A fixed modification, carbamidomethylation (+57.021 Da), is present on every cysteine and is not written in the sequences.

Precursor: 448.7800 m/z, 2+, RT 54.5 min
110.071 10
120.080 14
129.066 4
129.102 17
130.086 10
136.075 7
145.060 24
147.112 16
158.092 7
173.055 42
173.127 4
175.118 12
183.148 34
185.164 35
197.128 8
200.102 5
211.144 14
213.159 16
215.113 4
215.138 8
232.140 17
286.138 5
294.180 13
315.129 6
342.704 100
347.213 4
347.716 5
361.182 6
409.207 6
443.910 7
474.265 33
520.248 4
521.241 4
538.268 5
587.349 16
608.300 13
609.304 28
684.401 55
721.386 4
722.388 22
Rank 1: VLPILEGR - 0.99
Chemical formula: C41H73N11O11; Share of listed intensity explained: 56%; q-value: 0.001; Protein: Actin-related protein 5 (ACTR5, Q9H9F9); Location: 195-202; Species: Homo sapiens
Identified fragments: y1-17 158.092 | y1 175.118 | internal LP-28 183.148 | a2 185.164 | internal LP 211.144 | b2 213.159 | y2-17 215.113 | y2 232.140 | y5^2 294.180 | y6^2 342.704 | y3 361.182 | y4 474.265 | y5 587.349 | y6 684.401

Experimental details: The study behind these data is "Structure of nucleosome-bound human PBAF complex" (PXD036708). The sample was prepared from Homo sapiens. The digesting enzyme was trypsin. Instrument used: Q Exactive. Fragmentation used: HCD.